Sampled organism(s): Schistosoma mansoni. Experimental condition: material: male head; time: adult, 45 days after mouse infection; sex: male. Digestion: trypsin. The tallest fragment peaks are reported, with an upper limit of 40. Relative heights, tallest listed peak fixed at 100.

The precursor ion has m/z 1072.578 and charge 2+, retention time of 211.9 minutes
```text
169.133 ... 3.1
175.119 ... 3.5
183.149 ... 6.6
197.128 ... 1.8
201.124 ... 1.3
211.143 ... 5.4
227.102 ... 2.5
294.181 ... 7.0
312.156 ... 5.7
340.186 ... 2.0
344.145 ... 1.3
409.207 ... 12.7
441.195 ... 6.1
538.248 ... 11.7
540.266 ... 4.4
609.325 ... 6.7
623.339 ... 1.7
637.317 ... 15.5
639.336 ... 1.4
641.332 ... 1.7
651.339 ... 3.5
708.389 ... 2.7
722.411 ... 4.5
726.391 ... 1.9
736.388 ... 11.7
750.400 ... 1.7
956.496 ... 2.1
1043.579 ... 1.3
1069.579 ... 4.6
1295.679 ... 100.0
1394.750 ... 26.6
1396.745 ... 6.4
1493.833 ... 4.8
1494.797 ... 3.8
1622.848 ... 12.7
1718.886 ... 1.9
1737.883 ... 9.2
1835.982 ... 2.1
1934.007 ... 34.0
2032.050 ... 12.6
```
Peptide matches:
1. LPPVDEVVPEIMVAYFGLR (confident, 99%)
Mods: none | Calculated mass: 2143.1387 Da | Explained intensity: 86% | Cleavages seen: 10 of 18 | From protein: ATP synthase subunit d, mitochondrial (G4LYX7) | Organism: Schistosoma mansoni
Ion assignments: internal PV-28 at 169.133, y1 at 175.119, a2 at 183.149, internal PV at 197.128, b2 at 211.143, internal PE at 227.102, internal PPV at 294.181, internal PVD at 312.156, internal PEI at 340.186, internal VDE at 344.145, internal PPVD at 409.207, internal PVDE at 441.195, internal PPVDE at 538.248, internal PVDEV at 540.266, a6 at 623.339, internal PPVDEV at 637.317, y11-18^2 at 639.336, internal PEIMVA at 641.332, b6 at 651.339, a7 at 722.411, y6 at 726.391, b7 at 750.400, y8 at 956.496, y9 at 1069.579, y11 at 1295.679, y12 at 1394.750, y13 at 1493.833, y14 at 1622.848, y15 at 1737.883, y17 at 1934.007